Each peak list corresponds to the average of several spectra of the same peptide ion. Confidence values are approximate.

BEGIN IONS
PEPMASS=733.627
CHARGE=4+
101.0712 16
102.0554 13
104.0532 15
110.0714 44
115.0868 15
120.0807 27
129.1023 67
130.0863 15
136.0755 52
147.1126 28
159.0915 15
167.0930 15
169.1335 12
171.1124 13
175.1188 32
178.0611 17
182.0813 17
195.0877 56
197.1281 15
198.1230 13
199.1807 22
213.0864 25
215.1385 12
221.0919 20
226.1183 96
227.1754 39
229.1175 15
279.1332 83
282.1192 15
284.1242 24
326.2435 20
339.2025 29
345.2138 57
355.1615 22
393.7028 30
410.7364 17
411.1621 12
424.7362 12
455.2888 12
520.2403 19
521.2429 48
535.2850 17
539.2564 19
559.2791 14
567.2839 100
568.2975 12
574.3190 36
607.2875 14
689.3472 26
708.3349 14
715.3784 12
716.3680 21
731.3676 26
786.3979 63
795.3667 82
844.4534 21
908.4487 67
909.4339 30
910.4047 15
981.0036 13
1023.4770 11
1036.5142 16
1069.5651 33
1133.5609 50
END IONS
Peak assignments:
- y1, 147.1126
- y3, 345.2138
- y6, 574.3190
- y7, 689.3472
- y8, 786.3979
- y8^2+, 393.7028
- y14^2+, 731.3676
- b2, 195.0877
- b3, 282.1192
- b4, 411.1621
- b5, 539.2564
- b8^2+, 424.7362
- b18^2+, 981.0036
- y1-H2O, 129.1023
- y1-NH3, 130.0863
- b5-H2O, 521.2429
- a2, 167.0930
- GAP internal, 226.1183
- VLL internal, 326.2435
- imm E, 102.0554
- imm H, 110.0714
- imm F, 120.0807
Likeliest peptide: GHSEKPVLLSVEGHFTLEANPDTGAPTK
Reliability: 90%
Modified residues: none; Chemical formula: C129H203N35O43; Explained intensity: 40%; Bond coverage: 12 of 27; Order not fixed by the main ion series: G1-H2, P6-L8, L9-H14, F15-E18, A19-N20, T23-A25, P26-T27

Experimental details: organism=Escherichia coli. The fragmentation method was HCD.